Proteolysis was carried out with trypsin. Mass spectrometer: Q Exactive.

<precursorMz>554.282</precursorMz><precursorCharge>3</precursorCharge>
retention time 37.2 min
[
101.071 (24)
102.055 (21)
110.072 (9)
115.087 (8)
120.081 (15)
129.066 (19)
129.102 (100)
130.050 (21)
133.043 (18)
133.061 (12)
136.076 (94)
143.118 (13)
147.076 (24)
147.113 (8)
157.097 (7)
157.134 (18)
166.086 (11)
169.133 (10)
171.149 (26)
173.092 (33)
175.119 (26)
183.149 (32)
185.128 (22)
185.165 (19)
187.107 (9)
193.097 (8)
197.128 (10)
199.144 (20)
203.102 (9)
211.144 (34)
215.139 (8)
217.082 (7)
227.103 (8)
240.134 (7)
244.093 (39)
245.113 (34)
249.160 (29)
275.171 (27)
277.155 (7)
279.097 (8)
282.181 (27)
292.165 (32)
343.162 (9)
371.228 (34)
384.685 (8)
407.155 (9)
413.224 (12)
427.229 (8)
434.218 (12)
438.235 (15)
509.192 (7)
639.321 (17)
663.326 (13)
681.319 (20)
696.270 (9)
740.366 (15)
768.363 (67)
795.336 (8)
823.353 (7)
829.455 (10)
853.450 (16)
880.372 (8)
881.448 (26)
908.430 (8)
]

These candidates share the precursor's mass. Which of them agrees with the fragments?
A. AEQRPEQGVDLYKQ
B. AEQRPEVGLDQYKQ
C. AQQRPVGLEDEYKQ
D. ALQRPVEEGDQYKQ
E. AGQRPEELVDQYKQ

(E)
Totals of matched b and y ions: 3 for A, 5 for B, 3 for C, 5 for D and 10 for E.

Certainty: 99%
Peak assignments: 147.076 -> y1, 275.171 -> y2, 438.235 -> y3, 681.319 -> y5, 129.066 -> b2, 413.224 -> b4, 639.321 -> b6, 768.363 -> b7, 384.685 -> b7^2, 881.448 -> b8, 130.050 -> y1-NH3, 101.071 -> a2, 740.366 -> a7, 853.450 -> a8, 343.162 -> internal-VDQ, 407.155 -> internal-DQY, 102.055 -> E immonium, 136.076 -> Y immonium